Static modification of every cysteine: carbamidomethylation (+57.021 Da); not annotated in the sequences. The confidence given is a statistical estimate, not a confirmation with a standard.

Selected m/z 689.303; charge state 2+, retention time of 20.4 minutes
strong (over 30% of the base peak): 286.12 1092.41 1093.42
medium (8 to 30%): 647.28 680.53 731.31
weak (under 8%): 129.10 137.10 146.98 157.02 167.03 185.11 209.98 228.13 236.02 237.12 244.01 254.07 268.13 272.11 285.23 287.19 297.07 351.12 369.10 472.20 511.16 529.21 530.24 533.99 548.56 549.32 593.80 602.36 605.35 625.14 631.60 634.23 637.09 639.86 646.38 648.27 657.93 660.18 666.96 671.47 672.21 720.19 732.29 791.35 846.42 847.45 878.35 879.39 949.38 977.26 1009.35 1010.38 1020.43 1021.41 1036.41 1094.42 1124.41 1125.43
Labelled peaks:
| m/z | ion |
|---|---|
| 185.11 | y1 +R[Label:13C(6)15N(4)] |
| 286.12 | y2 +T |
| 472.20 | y4 +AD |
| 529.21 | y5 +G |
| 660.18 | y6 +M |
| 731.31 | y7 +A |
| 846.42 | y8 +D |
| 1009.35 | y9 +Y |
| 1124.41 | y10 +D |
| 254.07 | b2 +SR[Label:13C(6)15N(4)] |
| 369.10 | b3 +D |
| 647.28 | b5 +YD |
| 1092.41 | b10 |
| 167.03 | y1-H2O |
| 268.13 | y2-H2O |
| 511.16 | y5-H2O |
| 237.12 | b2-NH3 |
| 351.12 | b3-H2O |
| 878.35 | a8 |
| 949.38 | a9 |
| 680.53 | parent-H2O++ |
| 648.27 | b5 isotope |
| 732.29 | y7 isotope |
| 847.45 | y8 isotope |
| 1093.42 | b10 isotope |
| 1125.43 | y10 isotope |
Peptide matches:
1) SR[Label:13C(6)15N(4)]DYDAMGADTR[Label:13C(6)15N(4)] | 99%
Monoisotopic mass: 1376.5894 Da; Share of listed intensity explained: 73%; Backbone bonds with an ion: 9 of 11; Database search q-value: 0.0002; Protein: RuvB-like protein 2 (RVB2, Q12464); Order taken from the database: S1-R2, A9-D10

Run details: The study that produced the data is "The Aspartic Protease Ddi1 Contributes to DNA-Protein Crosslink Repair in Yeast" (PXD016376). Species sampled: Saccharomyces cerevisiae. Sample conditions: material: chromatin fraction. Digestion was done with trypsin. Peptides were fragmented with HCD and the spectra were recorded on Orbitrap Fusion. The fragment scans are low resolution (about ±0.5 m/z).